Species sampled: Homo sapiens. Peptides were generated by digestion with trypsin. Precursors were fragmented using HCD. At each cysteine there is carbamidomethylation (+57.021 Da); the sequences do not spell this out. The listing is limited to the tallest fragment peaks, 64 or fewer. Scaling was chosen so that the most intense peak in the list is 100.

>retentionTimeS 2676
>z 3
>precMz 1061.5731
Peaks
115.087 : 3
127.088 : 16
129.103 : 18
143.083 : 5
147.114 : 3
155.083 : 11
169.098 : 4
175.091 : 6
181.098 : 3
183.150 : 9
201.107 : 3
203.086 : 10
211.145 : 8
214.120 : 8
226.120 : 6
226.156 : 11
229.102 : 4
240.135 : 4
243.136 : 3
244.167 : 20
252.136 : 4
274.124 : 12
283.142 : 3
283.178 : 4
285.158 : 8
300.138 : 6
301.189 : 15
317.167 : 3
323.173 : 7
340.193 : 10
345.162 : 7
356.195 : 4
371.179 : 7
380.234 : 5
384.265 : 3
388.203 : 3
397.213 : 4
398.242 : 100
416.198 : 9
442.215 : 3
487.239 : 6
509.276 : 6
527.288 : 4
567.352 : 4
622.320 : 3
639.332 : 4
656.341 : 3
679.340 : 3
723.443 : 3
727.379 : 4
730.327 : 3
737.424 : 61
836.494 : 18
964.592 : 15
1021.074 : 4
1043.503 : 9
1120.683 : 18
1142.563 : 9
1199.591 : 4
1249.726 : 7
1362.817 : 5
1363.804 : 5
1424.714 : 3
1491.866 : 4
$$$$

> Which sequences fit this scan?
AMAAAAQDKGQVGPGAGPLELEGVKVPLEPGPK
Confidence in the match: 99%

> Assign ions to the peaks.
{"y4": 398.242, "y7": 737.424, "y2": 244.167, "y11": 1120.683, "y8": 836.494, "y1-H2O": 129.103, "int(GP-CO)": 127.088, "y9": 964.592, "y3": 301.189, "b3": 274.124, "y2-H2O": 226.156, "int(GP)": 155.083, "b2": 203.086, "b5": 416.198, "int(PL-CO)": 183.150, "b11": 1043.503, "b12": 1142.563, "int(GQV)": 285.158, "int(PL)": 211.145, "int(AAA)": 214.120, "b4": 345.162, "y12": 1249.726, "b6": 487.239, "int(PGA)": 226.120, "a2": 175.091, "y5-H2O": 509.276, "y4-H2O": 380.234, "y13": 1362.817, "int(AA)": 143.083, "int(PGP)": 252.136, "y21++": 1021.074, "y5": 527.288, "y14": 1491.866, "y3-H2O": 283.178, "b13": 1199.591, "int(GPLE)": 397.213, "b8": 730.327, "int(AA-CO)": 115.087, "int(GVKV)": 384.265, "y1": 147.114, "int(LE)": 243.136, "a4": 317.167, "a5": 388.203, "b16": 1424.714, "int(GPGA)": 283.142}

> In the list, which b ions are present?
b2, b3, b4, b5, b6, b8, b11, b12, b13 and b16.

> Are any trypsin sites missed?
2, namely after K9 and K25.

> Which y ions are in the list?
y1, y2, y3, y4, y5, y7, y8, y9, y11, y12, y13, y14 and y21.